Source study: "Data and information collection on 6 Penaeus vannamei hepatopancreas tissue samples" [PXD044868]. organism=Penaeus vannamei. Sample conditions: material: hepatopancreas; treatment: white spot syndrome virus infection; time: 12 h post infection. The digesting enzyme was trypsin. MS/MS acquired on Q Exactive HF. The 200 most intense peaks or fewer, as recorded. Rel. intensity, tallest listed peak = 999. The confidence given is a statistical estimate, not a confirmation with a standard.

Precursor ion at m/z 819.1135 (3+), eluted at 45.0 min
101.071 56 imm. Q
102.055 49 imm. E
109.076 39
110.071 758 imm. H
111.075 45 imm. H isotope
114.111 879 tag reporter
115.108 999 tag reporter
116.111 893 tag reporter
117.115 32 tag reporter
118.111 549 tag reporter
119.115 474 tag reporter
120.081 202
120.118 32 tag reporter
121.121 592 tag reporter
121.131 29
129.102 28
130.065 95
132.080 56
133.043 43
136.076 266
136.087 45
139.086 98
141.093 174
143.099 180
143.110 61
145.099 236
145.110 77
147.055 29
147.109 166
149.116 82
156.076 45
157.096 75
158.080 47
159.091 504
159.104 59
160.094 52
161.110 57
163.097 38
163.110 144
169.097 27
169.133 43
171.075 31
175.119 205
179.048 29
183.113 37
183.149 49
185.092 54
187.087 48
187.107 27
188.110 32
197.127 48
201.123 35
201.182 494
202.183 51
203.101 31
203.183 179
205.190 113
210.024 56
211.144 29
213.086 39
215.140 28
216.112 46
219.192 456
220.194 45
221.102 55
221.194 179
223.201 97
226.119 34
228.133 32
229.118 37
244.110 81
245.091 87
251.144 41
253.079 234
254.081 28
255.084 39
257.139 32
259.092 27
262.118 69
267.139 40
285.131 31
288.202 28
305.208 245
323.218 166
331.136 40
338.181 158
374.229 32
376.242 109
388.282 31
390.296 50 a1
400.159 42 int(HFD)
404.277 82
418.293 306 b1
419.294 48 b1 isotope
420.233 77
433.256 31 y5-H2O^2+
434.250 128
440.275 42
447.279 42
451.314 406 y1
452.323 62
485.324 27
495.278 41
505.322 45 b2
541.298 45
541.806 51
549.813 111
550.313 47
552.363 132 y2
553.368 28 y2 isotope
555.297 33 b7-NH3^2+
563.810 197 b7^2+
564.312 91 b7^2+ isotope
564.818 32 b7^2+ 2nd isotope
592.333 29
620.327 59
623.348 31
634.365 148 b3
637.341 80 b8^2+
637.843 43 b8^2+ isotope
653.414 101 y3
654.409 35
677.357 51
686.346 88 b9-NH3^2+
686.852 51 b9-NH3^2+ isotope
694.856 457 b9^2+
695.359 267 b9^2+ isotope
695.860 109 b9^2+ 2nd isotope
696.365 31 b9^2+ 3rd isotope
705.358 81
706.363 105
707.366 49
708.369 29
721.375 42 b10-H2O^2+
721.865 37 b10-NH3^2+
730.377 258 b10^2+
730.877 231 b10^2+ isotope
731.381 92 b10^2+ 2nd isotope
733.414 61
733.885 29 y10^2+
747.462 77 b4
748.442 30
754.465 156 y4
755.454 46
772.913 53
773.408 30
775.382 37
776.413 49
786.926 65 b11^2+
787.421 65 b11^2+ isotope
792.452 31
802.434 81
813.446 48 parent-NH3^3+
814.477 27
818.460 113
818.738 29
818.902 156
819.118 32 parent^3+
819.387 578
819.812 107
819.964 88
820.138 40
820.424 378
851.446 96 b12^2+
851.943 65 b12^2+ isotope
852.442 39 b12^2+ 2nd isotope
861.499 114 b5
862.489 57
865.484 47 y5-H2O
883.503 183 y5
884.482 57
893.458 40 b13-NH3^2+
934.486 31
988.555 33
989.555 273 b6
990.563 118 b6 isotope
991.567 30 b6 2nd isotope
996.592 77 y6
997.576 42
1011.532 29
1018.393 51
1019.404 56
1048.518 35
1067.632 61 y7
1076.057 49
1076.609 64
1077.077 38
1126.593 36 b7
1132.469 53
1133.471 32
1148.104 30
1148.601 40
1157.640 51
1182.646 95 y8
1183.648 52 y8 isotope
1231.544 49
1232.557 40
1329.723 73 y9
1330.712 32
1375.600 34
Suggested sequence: (itraq8)-ISELNQHFDALETTTK(itraq8)
Probability correct: 99%
Modified residues: an iTRAQ 8-plex tag on the N-terminus and an iTRAQ 8-plex tag on K16
Formula: C94[13C]14H175N27[15N]2O35
Cleavages seen: 15 of 15
Protein's organism: Penaeus vannamei